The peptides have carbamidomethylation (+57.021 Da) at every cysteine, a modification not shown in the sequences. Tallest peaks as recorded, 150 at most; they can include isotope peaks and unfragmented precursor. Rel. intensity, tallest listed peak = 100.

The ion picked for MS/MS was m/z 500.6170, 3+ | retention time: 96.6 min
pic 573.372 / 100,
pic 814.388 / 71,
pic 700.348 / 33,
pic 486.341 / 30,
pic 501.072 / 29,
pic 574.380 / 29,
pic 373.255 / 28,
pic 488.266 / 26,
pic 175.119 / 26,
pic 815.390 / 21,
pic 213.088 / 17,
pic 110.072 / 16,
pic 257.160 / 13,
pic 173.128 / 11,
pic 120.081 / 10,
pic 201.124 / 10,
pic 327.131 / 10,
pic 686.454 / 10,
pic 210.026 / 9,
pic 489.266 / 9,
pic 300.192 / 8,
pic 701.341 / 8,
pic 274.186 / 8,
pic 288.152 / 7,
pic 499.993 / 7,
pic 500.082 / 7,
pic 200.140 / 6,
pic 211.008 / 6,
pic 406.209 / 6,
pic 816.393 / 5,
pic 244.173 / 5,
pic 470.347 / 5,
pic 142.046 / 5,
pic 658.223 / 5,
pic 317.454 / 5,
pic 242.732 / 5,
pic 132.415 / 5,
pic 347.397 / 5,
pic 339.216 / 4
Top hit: MRVTPDNISLVVR - 99%
Mods: none
Elemental formula: C64H114N20O19S
Calculated mass: 1498.8290 Da
Cleavages seen: 9 of 12
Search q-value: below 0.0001
Source protein: Uncharacterized protein (LtaPh_1612200, A0A640KCQ4)
Residues: 1281-1293
Taxon: Leishmania tarentolae
Precursor neutral mass: 1498.829 Da
Explained peaks: 173.128 internal VT-CO, 175.119 y1, 201.124 internal VT, 213.088 internal PD, 257.160 y2-NH3, 274.186 y2, 288.152 b2, 300.192 internal SLV, 327.131 internal PDN, 373.255 y3, 486.341 y4, 488.266 b4, 489.266 b4 iso1, 573.372 y5, 574.380 y5 iso1, 686.454 y6, 700.348 b6, 814.388 b7, 815.390 b7 iso1, 816.393 b7 iso2

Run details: Organisms in this study: Leishmania tarentolae and Trypanosoma cruzi cruzi. Cleaved with trypsin. The experiment used Q Exactive as its mass spectrometer.